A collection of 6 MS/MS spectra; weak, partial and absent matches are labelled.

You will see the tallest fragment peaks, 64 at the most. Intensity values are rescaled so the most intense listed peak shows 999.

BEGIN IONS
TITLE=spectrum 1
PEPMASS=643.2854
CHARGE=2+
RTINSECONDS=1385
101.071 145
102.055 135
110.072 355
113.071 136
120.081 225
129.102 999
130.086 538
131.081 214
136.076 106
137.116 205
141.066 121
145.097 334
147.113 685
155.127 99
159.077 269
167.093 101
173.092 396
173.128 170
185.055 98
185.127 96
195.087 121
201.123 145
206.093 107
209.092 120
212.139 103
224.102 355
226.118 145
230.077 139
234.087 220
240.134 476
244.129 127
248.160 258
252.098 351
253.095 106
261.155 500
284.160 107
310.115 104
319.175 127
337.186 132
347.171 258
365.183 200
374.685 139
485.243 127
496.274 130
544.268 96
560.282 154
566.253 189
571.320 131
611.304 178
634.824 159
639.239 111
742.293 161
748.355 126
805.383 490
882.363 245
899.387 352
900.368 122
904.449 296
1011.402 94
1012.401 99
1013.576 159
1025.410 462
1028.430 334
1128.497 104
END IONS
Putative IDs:
1. GTVEGFEPADNK and a sodium ion in place of a proton (+21.982 Da), position not fixed by the fragments, probability 0.90
From protein: Signal recognition particle 14 kDa protein (SRP14, P37108)
Taxon: Homo sapiens
Peak identities:
ion	m/z
y_1-H2O	129.102
y_1	147.113
y_1-NH3	130.086
y_2	261.155
b_3-H2O	240.134
b_10	1025.410
y_8	899.387
y_9	1028.430
b_2	159.077
y_8-NH3	882.363
imm. F	120.081
a_2	131.081
b_7	742.293
imm. E	102.055
y_2-NH3	244.129
b_2-H2O	141.066
y_9-NH3 M+1	1012.401
y_5	544.268
y_9-NH3	1011.402

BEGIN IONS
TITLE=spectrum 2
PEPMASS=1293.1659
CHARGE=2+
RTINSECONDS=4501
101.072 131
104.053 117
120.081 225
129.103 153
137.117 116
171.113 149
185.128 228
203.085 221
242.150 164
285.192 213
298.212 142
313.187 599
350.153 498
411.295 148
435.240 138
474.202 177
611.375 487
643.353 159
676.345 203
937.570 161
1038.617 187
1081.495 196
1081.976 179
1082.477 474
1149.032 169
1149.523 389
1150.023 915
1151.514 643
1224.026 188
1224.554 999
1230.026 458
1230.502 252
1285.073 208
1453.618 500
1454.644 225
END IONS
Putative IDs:
1. IGAAIQEELGYNC[Carbamidomethyl]QTGGVIAEILR[Label:13C(6)15N(4)], probability 0.90
Intensity explained: 25%
From protein: Nucleolar protein 56 (NOP56, O00567)
Taxon: Homo sapiens
Peak identities:
ion	m/z
b_4	313.187
y_5	611.375
y_1	185.128
a_4	285.192
y_10	1038.617
b_3	242.150
y_9	937.570
b_2	171.113
y_3	411.295
y_2	298.212
imm. Q	101.072

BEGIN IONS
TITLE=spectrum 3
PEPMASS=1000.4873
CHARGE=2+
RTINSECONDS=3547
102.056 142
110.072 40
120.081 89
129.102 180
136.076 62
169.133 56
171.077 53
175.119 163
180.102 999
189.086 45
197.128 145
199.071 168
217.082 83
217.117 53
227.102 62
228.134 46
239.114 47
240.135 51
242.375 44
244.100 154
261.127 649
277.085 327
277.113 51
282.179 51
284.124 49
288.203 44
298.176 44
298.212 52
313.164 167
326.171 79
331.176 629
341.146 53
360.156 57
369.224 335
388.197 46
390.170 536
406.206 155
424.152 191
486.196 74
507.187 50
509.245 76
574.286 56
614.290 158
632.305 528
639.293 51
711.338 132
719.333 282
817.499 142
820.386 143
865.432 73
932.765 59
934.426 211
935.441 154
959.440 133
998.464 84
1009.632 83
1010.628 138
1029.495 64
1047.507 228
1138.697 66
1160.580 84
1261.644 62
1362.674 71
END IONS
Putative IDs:
1. IM[Oxidation]EFTTTLLNTSPEGW[Oxidation]K, probability 0.75
Peak identities:
ion	m/z
b_2	261.127
y_2-H2O	331.176
b_3	390.170
y_5	632.305
y_6	719.333
y_9	1047.507
y_8	934.426
int(M[Oxidation]EF)	424.152
y_1-H2O	129.102
y_5-H2O	614.290
y_3	406.206
b_8-H2O	935.441
b_2-CH4SO	197.128
y_7	820.386
imm. E	102.056
imm. F	120.081
y_10	1160.580
b_3-CH4SO	326.171
int(PEGW[Oxidation])	486.196
y_12	1362.674
y_9-H2O	1029.495
y_11	1261.644
b_5-CH4SO	574.286
int(PEG)	284.124
y_3-H2O	388.197

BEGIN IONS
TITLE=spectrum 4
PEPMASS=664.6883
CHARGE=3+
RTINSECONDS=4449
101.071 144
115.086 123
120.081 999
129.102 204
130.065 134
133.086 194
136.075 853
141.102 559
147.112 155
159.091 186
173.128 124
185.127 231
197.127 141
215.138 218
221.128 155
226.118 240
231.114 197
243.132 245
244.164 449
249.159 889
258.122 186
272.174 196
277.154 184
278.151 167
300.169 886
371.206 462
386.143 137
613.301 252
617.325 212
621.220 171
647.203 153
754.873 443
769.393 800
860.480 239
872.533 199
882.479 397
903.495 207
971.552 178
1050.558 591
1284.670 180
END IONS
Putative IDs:
1. LWALPQC[Carbamidomethyl]QLLGVFSGHR[Label:13C(6)15N(4)], probability 0.90
Intensity explained: 36%
From protein: Transducin beta-like protein 3 (TBL3, Q12788)
Taxon: Homo sapiens
Peak identities:
ion	m/z
imm. F	120.081
b_2	300.169
y_7	769.393
b_3	371.206
y_8	882.479
y_5	613.301
y_1	185.127
a_2	272.174
imm. W	159.091
imm. Q	101.071

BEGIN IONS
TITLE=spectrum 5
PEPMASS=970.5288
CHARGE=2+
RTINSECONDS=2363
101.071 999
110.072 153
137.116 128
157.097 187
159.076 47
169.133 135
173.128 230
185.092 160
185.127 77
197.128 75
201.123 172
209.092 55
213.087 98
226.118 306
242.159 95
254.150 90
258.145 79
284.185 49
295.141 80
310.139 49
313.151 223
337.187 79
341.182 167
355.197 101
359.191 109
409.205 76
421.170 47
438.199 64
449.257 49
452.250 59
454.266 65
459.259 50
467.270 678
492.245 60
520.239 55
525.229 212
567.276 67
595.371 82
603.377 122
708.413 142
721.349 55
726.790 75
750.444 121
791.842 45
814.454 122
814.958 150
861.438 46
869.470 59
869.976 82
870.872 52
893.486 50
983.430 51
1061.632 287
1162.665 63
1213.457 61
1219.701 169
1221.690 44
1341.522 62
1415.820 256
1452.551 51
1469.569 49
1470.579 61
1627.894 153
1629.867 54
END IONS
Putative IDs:
1. SPQPDPVGTPTIFK[Label:13C(6)15N(2)]PQSK[Label:13C(6)15N(2)], probability 0.99
Intensity explained: 75%
From protein: Proliferation marker protein Ki-67 (MKI67, P46013)
Taxon: Homo sapiens
Peak identities:
ion	m/z
imm. Q	101.071
y_4	467.270
int(PQ)	226.118
y_9	1061.632
y_13	1415.820
b_3	313.151
b_5	525.229
a_2	157.097
y_11	1219.701
b_2	185.092
y_15	1627.894
y_15 2+ M+1	814.958
y_13 2+	708.413
int(PV-CO)	169.133
y_1-H2O	137.116
y_5	603.377
y_15 2+	814.454
y_6	750.444
int(PVGT)	355.197
int(PD)	213.087
y_2	242.159
int(PVG)	254.150
y_16-NH3 2+	869.976
int(PTIFK[Label:13C(6)15N(2)])	595.371
b_3-H2O	295.141
int(VGT)	258.145
int(PDPV)	409.205
int(PV)	197.128
int(PDPVGT)	567.276
int(PQPD)	438.199
y_16-H2O 2+	869.470
int(PVGTP)	452.250
b_7	721.349
int(PTIF)	459.259
int(FK[Label:13C(6)15N(2)])	284.185
y_4-H2O	449.257
int(PDP)	310.139
int(GT)	159.076

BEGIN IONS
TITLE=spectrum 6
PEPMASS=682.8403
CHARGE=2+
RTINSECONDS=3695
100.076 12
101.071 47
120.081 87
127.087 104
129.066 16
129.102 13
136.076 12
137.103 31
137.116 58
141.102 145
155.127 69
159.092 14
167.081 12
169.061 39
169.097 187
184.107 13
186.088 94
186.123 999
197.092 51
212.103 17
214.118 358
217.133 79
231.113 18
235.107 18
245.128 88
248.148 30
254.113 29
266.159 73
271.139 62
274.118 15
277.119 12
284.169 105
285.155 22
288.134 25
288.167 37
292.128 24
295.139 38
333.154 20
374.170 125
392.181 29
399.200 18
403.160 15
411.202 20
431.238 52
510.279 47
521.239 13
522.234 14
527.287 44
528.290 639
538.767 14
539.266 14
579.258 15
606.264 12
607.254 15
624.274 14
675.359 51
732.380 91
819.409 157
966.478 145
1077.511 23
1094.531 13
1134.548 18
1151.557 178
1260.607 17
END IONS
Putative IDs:
1. NVGQFSGFPFEK[Label:13C(6)15N(2)], probability 0.99
Intensity explained: 80%
From protein: Protein DEK (DEK, P35659)
Taxon: Homo sapiens
Peak identities:
ion	m/z
a_2	186.123
y_4	528.290
b_2	214.118
y_10	1151.557
y_7	819.409
y_8	966.478
int(PFE)	374.170
y_2	284.169
int(GQ)	186.088
y_6	732.380
int(FP)	245.128
imm. F	120.081
int(FP-CO)	217.133
y_2-H2O	266.159
y_1	155.127
b_3	271.139
y_1-H2O	137.116
y_3	431.238
b_2-NH3	197.092
y_5	675.359
imm. Q	101.071
y_4-H2O	510.279
b_3-NH3	254.113
int(FSG)	292.128
y_9-NH3	1077.511
int(VGQ)	285.155
int(GQF)	333.154
b_4	399.200
int(FS)	235.107
int(FSG-H2O)	274.118
y_9-H2O 2+ M+1	539.266
y_9-H2O 2+	538.767
y_9	1094.531
int(FPFE)	521.239
int(FE)	277.119

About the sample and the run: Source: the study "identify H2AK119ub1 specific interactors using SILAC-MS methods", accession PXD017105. organism=Homo sapiens. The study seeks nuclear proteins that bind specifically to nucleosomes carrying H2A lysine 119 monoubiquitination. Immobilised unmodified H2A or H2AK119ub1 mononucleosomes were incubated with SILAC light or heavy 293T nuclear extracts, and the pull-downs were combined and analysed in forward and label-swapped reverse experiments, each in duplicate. Conditions of this sample: strain: HEK293T; material: nuclear extract pull-down; extract: mononucleosome pull-down, in-gel digest; bait: H2AK119ub1 mononucleosome and unmodified H2A mononucleosome mixed. Digestion enzyme: trypsin. Instrument: Q Exactive; fragmentation: HCD.